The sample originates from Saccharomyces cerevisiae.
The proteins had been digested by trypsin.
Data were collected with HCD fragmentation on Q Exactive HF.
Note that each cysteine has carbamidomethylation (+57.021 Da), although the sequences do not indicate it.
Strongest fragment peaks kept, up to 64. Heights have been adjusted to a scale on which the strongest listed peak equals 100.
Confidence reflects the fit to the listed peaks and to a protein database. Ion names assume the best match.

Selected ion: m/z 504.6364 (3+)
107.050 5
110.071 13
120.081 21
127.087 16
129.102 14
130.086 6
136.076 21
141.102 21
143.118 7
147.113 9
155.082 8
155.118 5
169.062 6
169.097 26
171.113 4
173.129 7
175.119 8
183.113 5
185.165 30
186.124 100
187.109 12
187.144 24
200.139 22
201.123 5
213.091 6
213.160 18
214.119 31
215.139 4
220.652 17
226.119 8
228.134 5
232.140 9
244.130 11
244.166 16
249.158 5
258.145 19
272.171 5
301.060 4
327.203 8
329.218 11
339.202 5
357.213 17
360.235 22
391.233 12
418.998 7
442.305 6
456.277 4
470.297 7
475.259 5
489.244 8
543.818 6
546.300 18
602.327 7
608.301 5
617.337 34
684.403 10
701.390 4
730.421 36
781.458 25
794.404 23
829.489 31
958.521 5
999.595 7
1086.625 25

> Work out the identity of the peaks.
y1 +K 147.11, y3 +GR 360.24, y4 +D 475.26, y5 +A 546.30, y6 +A 617.34, y7 +L 730.42, y8 +V 829.49, y10 +GI 999.60, y11 +S 1086.63, y11(2+) 543.82, b2 +NV 214.12, b3 +I 327.20, y1-18 129.10, y1-17 130.09, a2 186.12, int VSG-18 226.12, int VSG 244.13, int SGI 258.15, int IVSG 357.21

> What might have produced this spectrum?
NVIVSGIVLAADGRK 99%

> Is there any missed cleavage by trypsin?
1: after R14.

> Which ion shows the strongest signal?
m/z 186.124 is labelled a2, which refers to the first 2 residues (NV), charge 1+, minus CO.

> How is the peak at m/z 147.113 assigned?
For m/z 147.113, the assignment is y1: the last residue (K), charge 1+.

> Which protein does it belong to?
Isoleucine--tRNA ligase, cytoplasmic (ILS1, P09436), residues 588 to 602.